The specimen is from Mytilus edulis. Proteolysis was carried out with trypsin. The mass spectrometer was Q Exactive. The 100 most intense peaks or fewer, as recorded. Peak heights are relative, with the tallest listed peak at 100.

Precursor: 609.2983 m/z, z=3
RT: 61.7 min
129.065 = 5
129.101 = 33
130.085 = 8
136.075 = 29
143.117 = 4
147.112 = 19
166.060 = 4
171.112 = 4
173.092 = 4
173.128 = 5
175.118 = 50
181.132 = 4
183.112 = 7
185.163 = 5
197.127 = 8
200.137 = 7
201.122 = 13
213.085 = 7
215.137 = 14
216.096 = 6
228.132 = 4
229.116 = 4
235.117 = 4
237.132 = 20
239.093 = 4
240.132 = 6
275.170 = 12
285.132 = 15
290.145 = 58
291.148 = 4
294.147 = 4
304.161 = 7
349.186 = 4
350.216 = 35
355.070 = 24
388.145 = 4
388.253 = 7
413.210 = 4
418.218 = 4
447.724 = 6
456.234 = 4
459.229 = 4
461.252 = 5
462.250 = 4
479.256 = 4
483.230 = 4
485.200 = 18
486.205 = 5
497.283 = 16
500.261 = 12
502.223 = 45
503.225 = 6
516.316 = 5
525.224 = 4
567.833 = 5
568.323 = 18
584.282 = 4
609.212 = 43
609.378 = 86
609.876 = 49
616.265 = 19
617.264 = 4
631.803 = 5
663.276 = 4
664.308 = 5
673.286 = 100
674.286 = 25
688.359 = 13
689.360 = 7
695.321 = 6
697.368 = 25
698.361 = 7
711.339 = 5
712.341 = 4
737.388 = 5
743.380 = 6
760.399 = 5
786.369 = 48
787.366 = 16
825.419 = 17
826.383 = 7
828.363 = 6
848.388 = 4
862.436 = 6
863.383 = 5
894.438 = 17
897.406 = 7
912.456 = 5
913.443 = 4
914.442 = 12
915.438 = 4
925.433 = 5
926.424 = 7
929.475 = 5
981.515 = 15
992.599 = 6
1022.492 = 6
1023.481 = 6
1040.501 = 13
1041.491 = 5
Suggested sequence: IVHFAEQSQLGNPDDR (prob. 0.99)
PTMs: none
Formula: C78H120N24O27
Explained intensity: 51%
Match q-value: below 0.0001
From protein: Innexin (inx, A0A8S3PUB8)
Position in protein: 401-416
Organism: Mytilus edulis
Identified fragments:
  143.117 int(LG-CO)
  171.112 int(LG)
  175.118 y1
  185.163 a2
  213.085 int(PD)
  216.096 int(QS)
  237.132 int(VH)
  285.132 int(HF)
  290.145 y2
  291.148 y2 isotope
  349.186 b6++
  350.216 b3
  388.145 y3-NH3
  413.210 b7++
  447.724 b8-H2O++
  485.200 y4-NH3
  486.205 y4-NH3 isotope
  497.283 b4
  502.223 y4
  503.225 y4 isotope
  568.323 b5
  616.265 y5
  617.264 y5 isotope
  673.286 y6
  674.286 y6 isotope
  697.368 b6
  786.369 y7
  787.366 y7 isotope
  825.419 b7
  826.383 b15++
  848.388 y15-NH3++
  894.438 b8-H2O
  897.406 y8-NH3
  912.456 b8
  913.443 prec++
  1022.492 b9-H2O
  1023.481 b9-NH3
  1040.501 b9